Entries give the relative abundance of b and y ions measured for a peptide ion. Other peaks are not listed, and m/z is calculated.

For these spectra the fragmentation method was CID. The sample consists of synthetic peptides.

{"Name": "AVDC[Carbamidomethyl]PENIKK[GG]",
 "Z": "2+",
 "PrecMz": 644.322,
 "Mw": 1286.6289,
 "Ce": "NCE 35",
 "mz_array": [261.1557, 286.1397, 373.2138, 389.2507, 421.7402, 446.1704, 502.3347, 514.2475, 543.2231, 559.2690, 608.8032, 616.3777, 672.2657, 745.4203, 786.3087, 842.4730, 899.3928, 1002.5037, 1027.4877, 1117.5306],
 "intensity_array": [150, 80, 10, 320, 90, 140, 520, 30, 60, 510, 100, 520, 40, 70, 40, 1000, 190, 100, 80, 160],
 "ion": ["y1", "b3", "y5²⁺", "y2", "y6²⁺", "b4", "y3", "b9²⁺", "b5", "y8²⁺", "y9²⁺", "y4", "b6", "y5", "b7", "y6", "b8", "y7", "b9", "y8"]}

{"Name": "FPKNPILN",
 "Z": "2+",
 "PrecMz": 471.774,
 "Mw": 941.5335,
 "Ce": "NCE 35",
 "mz_array": [133.0608, 244.1368, 245.1284, 246.1448, 292.6632, 349.7134, 359.2289, 373.2234, 398.2398, 405.7473, 456.2816, 487.2664, 570.3246, 584.3191, 697.4032, 698.4196, 795.4723, 810.4872],
 "intensity_array": [20, 30, 60, 530, 40, 150, 40, 60, 470, 490, 90, 60, 50, 30, 1000, 500, 60, 810],
 "ion": ["y1", "b4²⁺", "b2", "y2", "b5²⁺", "y6²⁺", "y3", "b3", "y7²⁺", "b7²⁺", "y4", "b4", "y5", "b5", "b6", "y6", "y7", "b7"]}

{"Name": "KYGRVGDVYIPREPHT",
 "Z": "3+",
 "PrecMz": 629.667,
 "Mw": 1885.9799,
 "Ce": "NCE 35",
 "mz_array": [354.1772, 368.6905, 388.7061, 425.2325, 438.2403, 483.2198, 505.2881, 506.7642, 519.7720, 556.2984, 576.3140, 604.3566, 702.8909, 736.3737, 767.4122, 776.4050, 798.4181, 815.9387, 849.4577, 875.4734, 879.9497, 884.4681, 1012.5211, 1038.5367, 1111.5895, 1151.6207],
 "intensity_array": [125, 57, 34, 23, 34, 23, 91, 57, 136, 420, 352, 23, 23, 330, 1000, 216, 57, 80, 57, 34, 170, 125, 11, 34, 11, 23],
 "ion": ["y3", "y6²⁺", "b7²⁺", "y7²⁺", "b8²⁺", "y4", "b4", "y8²⁺", "b9²⁺", "y9²⁺", "b10²⁺", "b5", "b12²⁺", "y6", "b13²⁺", "b7", "y14²⁺", "b14²⁺", "y7", "b8", "y15²⁺", "b15²⁺", "y8", "b9", "y9", "b10"]}

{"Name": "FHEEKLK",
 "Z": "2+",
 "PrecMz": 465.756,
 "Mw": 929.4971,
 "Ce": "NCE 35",
 "mz_array": [147.1128, 260.1969, 272.1135, 285.1346, 336.1610, 388.2918, 392.7030, 414.1772, 517.3344, 543.2198, 646.3770, 671.3148, 783.4359, 784.3988],
 "intensity_array": [97, 65, 65, 839, 32, 258, 774, 226, 161, 129, 1000, 97, 129, 323],
 "ion": ["y1", "y2", "b4²⁺", "b2", "b5²⁺", "y3", "b6²⁺", "b3", "y4", "b4", "y5", "b5", "y6", "b6"]}

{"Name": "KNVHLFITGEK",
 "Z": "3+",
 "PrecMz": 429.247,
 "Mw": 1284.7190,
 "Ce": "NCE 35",
 "mz_array": [147.1128, 217.6159, 240.1399, 243.1452, 274.1579, 276.1554, 296.6819, 333.1768, 342.2136, 347.6921, 370.2161, 404.2342, 434.2245, 472.7636, 477.2820, 479.2725, 505.7927, 522.2979, 547.3086, 570.3140, 579.3193, 592.3566, 694.3770, 739.4250, 807.4611, 852.5090, 944.5200],
 "intensity_array": [70, 70, 140, 10, 60, 20, 250, 160, 30, 240, 420, 360, 500, 260, 70, 650, 40, 110, 1000, 330, 600, 170, 770, 60, 150, 30, 40],
 "ion": ["y1", "y4²⁺", "b4²⁺", "b2", "y5²⁺", "y2", "b5²⁺", "y3", "b3", "y6²⁺", "b6²⁺", "y7²⁺", "y4", "y8²⁺", "b8²⁺", "b4", "b9²⁺", "y9²⁺", "y5", "b10²⁺", "y10²⁺", "b5", "y6", "b6", "y7", "b7", "y8"]}

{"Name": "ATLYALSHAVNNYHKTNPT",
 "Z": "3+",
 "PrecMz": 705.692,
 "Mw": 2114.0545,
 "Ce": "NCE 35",
 "mz_array": [217.1183, 286.1761, 331.1612, 349.1850, 429.2294, 430.7167, 432.2089, 449.2395, 487.7382, 514.2822, 520.2766, 544.7596, 560.3038, 571.3036, 594.2938, 628.3251, 629.8124, 633.3607, 697.3628, 698.3419, 741.8578, 778.3862, 798.3999, 833.9185, 842.4337, 857.4516, 860.4261, 892.9576, 915.4501, 928.4887, 949.9790, 971.9921, 974.4690, 998.5054, 1022.5160, 1027.5571, 1088.5120, 1141.6000, 1187.5803, 1255.6429, 1418.7063],
 "intensity_array": [70, 20, 20, 30, 10, 20, 20, 40, 50, 20, 50, 100, 110, 20, 50, 50, 140, 60, 120, 100, 460, 60, 490, 810, 100, 40, 60, 20, 1000, 110, 610, 430, 50, 20, 10, 100, 60, 30, 10, 30, 20],
 "ion": ["y2", "b3", "y3", "y6²⁺", "b8²⁺", "y7²⁺", "y4", "b4", "y8²⁺", "b10²⁺", "b5", "y9²⁺", "y5", "b11²⁺", "y10²⁺", "b12²⁺", "y11²⁺", "b6", "y6", "y12²⁺", "y13²⁺", "b14²⁺", "y14²⁺", "y15²⁺", "b15²⁺", "b8", "y7", "b16²⁺", "y16²⁺", "b9", "b17²⁺", "y17²⁺", "y8", "b18²⁺", "y18²⁺", "b10", "y9", "b11", "y10", "b12", "b13"]}

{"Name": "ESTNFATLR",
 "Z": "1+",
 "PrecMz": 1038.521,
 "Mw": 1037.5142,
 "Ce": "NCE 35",
 "mz_array": [389.2507, 432.1725, 460.2878, 579.2409, 607.3562, 650.2780, 721.3992, 751.3257, 822.4468, 864.4098, 909.4789],
 "intensity_array": [50, 10, 60, 50, 90, 40, 90, 30, 70, 30, 1000],
 "ion": ["y3", "b4", "y4", "b5", "y5", "b6", "y6", "b7", "y7", "b8", "y8"]}

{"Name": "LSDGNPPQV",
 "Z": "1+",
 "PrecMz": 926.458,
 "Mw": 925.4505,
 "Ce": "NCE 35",
 "mz_array": [343.1976, 440.2504, 554.2933, 584.2675, 611.3148, 726.3417, 809.3788],
 "intensity_array": [50, 1000, 20, 40, 10, 40, 140],
 "ion": ["y3", "y4", "y5", "b6", "y6", "y7", "b8"]}

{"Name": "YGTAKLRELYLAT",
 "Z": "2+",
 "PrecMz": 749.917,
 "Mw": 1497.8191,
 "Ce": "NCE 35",
 "mz_array": [304.1867, 322.1397, 393.1768, 467.2500, 489.7846, 516.7955, 521.2719, 580.3341, 589.3506, 598.3271, 634.3559, 639.8745, 654.8691, 668.3852, 690.3877, 709.3767, 790.4570, 865.4778, 919.4996, 978.5618, 1032.5836, 1106.6569, 1177.6940, 1195.6470, 1308.7311],
 "intensity_array": [30, 20, 20, 10, 10, 30, 30, 50, 80, 170, 100, 20, 430, 40, 1000, 40, 20, 50, 30, 80, 140, 20, 20, 80, 30],
 "ion": ["y3", "b3", "b4", "y4", "y8²⁺", "b9²⁺", "b5", "y5", "y10²⁺", "b10²⁺", "b6", "y11²⁺", "b11²⁺", "y12²⁺", "b12²⁺", "y6", "b7", "y7", "b8", "y8", "b9", "y9", "y10", "b10", "b11"]}